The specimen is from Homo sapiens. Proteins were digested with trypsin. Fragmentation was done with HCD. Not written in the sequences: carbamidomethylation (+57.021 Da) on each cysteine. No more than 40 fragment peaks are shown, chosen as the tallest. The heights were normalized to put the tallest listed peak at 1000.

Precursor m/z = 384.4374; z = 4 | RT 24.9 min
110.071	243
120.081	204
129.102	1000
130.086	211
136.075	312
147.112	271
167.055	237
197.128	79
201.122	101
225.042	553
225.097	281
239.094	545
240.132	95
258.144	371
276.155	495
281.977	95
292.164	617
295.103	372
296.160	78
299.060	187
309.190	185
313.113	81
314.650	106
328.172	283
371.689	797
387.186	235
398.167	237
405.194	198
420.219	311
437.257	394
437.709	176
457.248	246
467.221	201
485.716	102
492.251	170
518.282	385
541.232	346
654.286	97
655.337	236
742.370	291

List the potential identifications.
KYQQNMSHLEEK, 0.99

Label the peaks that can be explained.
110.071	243 [H immonium]
120.081	204 [none]
129.102	1000 [y1-H2O]
130.086	211 [y1-NH3]
136.075	312 [Y immonium]
147.112	271 [y1]
167.055	237 [none]
197.128	79 [none]
201.122	101 [none]
225.042	553 [none]
225.097	281 [internal SH]
239.094	545 [none]
240.132	95 [none]
258.144	371 [y2-H2O]
276.155	495 [y2]
281.977	95 [none]
292.164	617 [b2]
295.103	372 [none]
296.160	78 [none]
299.060	187 [none]
309.190	185 [none]
313.113	81 [none]
314.650	106 [none]
328.172	283 [y5++]
371.689	797 [y6++]
387.186	235 [y3-H2O]
398.167	237 [none]
405.194	198 [y3]
420.219	311 [b3]
437.257	394 [none]
437.709	176 [none]
457.248	246 [none]
467.221	201 [internal SHLE]
485.716	102 [y8-NH3++]
492.251	170 [none]
518.282	385 [y4]
541.232	346 [none]
654.286	97 [none]
655.337	236 [y5]
742.370	291 [y6]

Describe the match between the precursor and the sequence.
Compared with the calculated m/z (384.4384), the error amounts to -2.7 ppm.

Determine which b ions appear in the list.
b2 and b3.

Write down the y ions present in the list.
y1, y2, y3, y4, y5 and y6.

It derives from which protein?
Multimerin-1 (MMRN1, Q13201), residues 836 to 847.